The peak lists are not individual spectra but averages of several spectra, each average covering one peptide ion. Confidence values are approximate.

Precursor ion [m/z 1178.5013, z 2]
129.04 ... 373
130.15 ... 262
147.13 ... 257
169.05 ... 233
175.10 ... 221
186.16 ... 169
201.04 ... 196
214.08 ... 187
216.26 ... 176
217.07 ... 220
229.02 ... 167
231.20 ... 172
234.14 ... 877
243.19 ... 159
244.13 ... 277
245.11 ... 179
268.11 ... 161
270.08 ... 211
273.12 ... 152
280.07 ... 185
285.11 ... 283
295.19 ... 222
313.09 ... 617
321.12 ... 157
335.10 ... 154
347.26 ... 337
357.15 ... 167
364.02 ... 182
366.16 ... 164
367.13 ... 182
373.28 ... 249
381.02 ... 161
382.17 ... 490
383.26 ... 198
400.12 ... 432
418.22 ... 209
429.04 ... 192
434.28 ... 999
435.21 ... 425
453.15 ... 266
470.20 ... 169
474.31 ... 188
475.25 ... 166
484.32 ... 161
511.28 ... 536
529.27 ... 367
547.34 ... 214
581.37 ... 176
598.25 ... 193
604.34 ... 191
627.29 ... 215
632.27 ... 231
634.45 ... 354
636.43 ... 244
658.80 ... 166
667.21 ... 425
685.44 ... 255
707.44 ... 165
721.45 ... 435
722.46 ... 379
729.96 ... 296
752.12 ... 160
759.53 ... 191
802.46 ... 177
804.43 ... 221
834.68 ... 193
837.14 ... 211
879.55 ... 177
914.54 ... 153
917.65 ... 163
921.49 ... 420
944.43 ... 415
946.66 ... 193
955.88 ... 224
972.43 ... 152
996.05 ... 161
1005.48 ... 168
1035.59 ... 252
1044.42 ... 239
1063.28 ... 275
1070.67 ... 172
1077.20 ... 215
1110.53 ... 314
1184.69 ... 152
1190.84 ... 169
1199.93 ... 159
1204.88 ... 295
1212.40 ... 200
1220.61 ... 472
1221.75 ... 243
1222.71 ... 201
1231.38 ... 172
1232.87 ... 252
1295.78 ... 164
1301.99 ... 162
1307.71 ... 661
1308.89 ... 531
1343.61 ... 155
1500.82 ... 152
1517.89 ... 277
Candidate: SGGS[Phospho]S[Phospho]ESSPLSGQNSLSSLSISK
Probability correct: 0.25
Other candidates: SGGS[Phospho]SES[Phospho]SPLSGQNSLSSLSISK, probability 0.15; SGGSS[Phospho]ES[Phospho]SPLSGQNSLSSLSISK, probability 0.10; SGGS[Phospho]SESS[Phospho]PLSGQNSLSSLSISK, probability 0.10; anything else, probability 0.40
Same sequence; the site is what is uncertain.
Ions assigned under the best match: 147.13 [y1], 234.14 [y2], 347.26 [y3], 434.28 [y4], 547.34 [y5], 634.45 [y6], 721.45 [y7], 921.49 [y9], 1035.59 [y10], 1220.61 [y12], 1307.71 [y13], 1517.89 [y15], 759.53 [y15++], 752.12 [b7], 129.04 [y1-H2O], 1500.82 [y15-NH3], 1221.75 [y12 isotope], 1308.89 [y13 isotope]

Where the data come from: The sample was taken from Zea mays. Fragmentation = HCD. Fragment tolerance: 0.5 m/z.